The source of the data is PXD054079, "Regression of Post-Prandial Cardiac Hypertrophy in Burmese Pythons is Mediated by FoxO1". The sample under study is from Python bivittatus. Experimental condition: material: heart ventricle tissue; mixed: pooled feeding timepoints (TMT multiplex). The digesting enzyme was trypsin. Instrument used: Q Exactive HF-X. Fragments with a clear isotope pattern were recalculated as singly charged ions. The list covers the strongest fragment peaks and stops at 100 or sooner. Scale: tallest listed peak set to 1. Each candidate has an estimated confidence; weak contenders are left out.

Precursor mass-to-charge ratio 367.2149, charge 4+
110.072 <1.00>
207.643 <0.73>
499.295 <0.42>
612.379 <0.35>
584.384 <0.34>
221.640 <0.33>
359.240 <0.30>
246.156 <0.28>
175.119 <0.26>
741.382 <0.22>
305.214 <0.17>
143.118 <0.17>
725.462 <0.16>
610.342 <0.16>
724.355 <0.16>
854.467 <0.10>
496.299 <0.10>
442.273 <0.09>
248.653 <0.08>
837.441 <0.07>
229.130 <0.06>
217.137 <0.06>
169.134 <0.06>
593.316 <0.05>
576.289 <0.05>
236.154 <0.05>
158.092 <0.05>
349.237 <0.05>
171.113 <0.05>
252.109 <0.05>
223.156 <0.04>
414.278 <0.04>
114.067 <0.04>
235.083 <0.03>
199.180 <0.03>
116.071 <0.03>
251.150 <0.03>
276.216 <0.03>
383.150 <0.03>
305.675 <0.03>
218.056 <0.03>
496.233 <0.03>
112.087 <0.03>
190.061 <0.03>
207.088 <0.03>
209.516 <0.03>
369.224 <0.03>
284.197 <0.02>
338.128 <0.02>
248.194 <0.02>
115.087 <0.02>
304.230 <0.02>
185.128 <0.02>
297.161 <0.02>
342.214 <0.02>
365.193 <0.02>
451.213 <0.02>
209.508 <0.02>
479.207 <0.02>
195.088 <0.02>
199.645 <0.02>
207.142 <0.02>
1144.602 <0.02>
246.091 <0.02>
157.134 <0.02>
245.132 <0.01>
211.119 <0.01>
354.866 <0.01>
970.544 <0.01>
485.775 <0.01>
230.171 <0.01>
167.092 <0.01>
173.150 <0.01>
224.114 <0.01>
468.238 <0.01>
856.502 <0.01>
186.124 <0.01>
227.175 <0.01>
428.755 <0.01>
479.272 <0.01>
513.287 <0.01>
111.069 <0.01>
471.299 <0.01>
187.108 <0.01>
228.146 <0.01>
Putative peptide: (+304.21)-HGIIMNHIAR [very strong]
Mods: a TMTpro tag on the N-terminus; Calculated mass: 1464.8308 Da; Backbone bonds with an ion: 9 of 9; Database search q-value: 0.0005; Organism: Python bivittatus; Observed mass: 1464.830 Da
Ions assigned: 110.072 immonium H | 499.295 b2 | 612.379 b3 | 584.384 a3 | 221.640 b1^2 | 359.240 y3 | 246.156 y2 | 175.119 y1 | 741.382 y6 | 305.214 whole tag | 143.118 int GI-CO | 725.462 b4 | 610.342 y5 | 724.355 y6-NH3 | 854.467 y7 | 496.299 y4 | 442.273 b1 | 248.653 y4^2 | 837.441 y7-NH3 | 229.130 y2-NH3 | 217.137 int IM-CO | 593.316 y5-NH3 | 158.092 y1-NH3 | 171.113 int GI | 252.109 int NH | 223.156 int HI-CO | 414.278 a1 | 199.180 int II-CO | 251.150 int HI | 383.150 int MNH | 305.675 y5^2 | 496.233 int IMNH | 112.087 immonium R-NH3 | 284.197 int GII | 185.128 int IA | 297.161 y5-NH3^2 | 342.214 y3-NH3 | 365.193 int NHI | 246.091 int MN | 157.134 int IA-CO | 245.132 int IM | 970.544 b6 | 485.775 b6^2 | 224.114 int NH-CO | 856.502 b5 | 227.175 int II | 428.755 b5^2 | 479.272 y4-NH3 | 471.299 a2 | 228.146 y2-H2O